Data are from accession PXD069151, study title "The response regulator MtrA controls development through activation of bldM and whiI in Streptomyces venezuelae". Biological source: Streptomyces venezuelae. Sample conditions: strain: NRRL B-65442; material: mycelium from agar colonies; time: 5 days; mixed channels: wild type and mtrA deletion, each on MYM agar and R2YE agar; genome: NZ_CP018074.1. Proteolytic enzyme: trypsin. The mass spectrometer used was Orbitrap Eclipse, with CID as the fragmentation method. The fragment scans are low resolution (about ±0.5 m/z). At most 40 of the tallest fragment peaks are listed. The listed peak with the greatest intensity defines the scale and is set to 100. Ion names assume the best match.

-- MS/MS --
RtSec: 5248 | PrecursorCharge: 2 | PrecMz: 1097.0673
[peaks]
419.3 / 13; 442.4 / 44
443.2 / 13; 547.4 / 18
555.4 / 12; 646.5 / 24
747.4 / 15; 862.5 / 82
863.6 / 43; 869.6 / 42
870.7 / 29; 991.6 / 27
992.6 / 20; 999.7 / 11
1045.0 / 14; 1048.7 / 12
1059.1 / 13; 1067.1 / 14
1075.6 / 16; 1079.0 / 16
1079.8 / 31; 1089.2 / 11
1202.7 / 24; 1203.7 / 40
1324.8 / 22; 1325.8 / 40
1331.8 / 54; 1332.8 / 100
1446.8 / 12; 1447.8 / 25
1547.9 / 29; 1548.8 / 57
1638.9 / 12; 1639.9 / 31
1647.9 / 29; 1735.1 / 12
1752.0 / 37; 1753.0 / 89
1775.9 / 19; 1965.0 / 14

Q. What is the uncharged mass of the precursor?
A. A neutral mass of 2192.120 Da follows from (m/z − 1.00728) × 2.

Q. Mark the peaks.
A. 442.4: y4, 555.4: y5 +I, 869.6: y7 +WQ, 1202.7: y10 +GFE, 1331.8: y11 +E, 1446.8: y12 +D, 1547.9: y13 +T, 419.3: b1 +(tmtpro)-N, 547.4: b2 +Q, 646.5: b3 +V, 747.4: b4 +T, 862.5: b5 +D, 991.6: b6 +E, 1048.7: b7 +G, 1324.8: b9 +FE, 1638.9: b11 +WQ, 1752.0: b12 +I, 443.2: y4 M+1, 863.6: b5 M+1, 870.7: y7 M+1, 992.6: b6 M+1

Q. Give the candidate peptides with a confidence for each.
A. (tmtpro)-NQVTDEGFEWQIPGLR
Match confidence: 99%
Close rivals: none found

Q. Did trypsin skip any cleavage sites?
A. There are none.

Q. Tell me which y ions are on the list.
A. y4, y5, y7, y10, y11, y12 and y13.

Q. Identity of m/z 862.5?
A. At m/z 862.5: b5, corresponding to the first 5 residues (NQVTD), charge 1+.